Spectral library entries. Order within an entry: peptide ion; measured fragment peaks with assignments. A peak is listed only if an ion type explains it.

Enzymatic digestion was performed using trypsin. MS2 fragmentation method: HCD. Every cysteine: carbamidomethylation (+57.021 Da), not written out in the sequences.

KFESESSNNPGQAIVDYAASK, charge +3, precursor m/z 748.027
120.08 26.04 [imm F]
129.10 63.82 [y1-18]
136.08 20.78 [imm Y]
147.11 24.09 [y1]
155.08 15.41 [int PG]
234.14 31.20 [y2]
283.14 50.96 [int PGQ]
305.18 17.75 [y3]
354.18 19.11 [int PGQA]
376.22 14.87 [y4]
512.22 14.11 [b9(2+)]
539.28 36.66 [y5]
580.74 20.19 [b11-17(2+)]
589.26 14.20 [b11(2+)]
601.81 14.32 [y12-17(2+)]
610.31 48.48 [y12(2+)]
621.29 14.18 [b5]
654.31 47.30 [y6]
688.81 29.12 [b13(2+)]
715.85 65.17 [y14-17(2+)]
753.38 100.00 [y7]
866.46 70.62 [y8]
909.39 24.30 [b8]
910.43 14.27 [y18-18(2+)]
937.50 86.21 [y9]
1006.41 32.89 [b9-17]
1023.44 78.11 [b9]
1065.56 27.11 [y10]
1122.58 28.07 [y11]
1219.63 22.31 [y12]
Match probability: 99%

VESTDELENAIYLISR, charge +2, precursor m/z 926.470
136.08 21.57 [imm Y]
175.12 16.67 [y1]
201.12 45.39 [a2]
215.14 7.26 [int EL-28]
217.08 10.16 [int ES]
229.12 40.94 [b2]
243.13 7.78 [int EL]
245.08 11.36 [int DE]
262.15 42.68 [y2]
298.14 7.84 [b3-18]
316.15 10.95 [b3]
346.12 7.93 [int TDE]
358.16 8.02 [int DEL]
375.23 24.50 [y3]
399.19 8.91 [b4-18]
433.16 13.43 [int ESTD]
488.32 27.93 [y4]
643.25 6.43 [b6-18]
651.38 61.82 [y5]
661.27 8.16 [b6]
764.47 34.33 [y6]
835.51 27.12 [y7]
949.55 64.40 [y8]
1078.59 100.00 [y9]
1088.48 8.26 [b10]
1191.67 61.52 [y10]
1320.70 28.00 [y11]
1435.74 28.52 [y12]
1536.77 13.84 [y13]
1623.83 24.95 [y14]
Match probability: 99%